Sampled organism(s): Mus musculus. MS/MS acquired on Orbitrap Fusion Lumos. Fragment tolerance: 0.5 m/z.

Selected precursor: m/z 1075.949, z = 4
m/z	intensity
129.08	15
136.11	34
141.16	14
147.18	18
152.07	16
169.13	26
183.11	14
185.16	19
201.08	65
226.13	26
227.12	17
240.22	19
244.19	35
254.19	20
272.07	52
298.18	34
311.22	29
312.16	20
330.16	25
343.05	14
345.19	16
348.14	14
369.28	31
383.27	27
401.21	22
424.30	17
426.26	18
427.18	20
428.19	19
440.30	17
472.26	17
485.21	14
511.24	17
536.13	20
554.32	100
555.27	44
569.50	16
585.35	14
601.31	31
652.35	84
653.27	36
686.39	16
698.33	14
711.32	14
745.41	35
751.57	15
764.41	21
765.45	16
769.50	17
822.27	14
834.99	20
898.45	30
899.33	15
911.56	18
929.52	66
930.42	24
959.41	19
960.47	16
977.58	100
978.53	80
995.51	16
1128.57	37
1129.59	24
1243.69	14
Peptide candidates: no confident match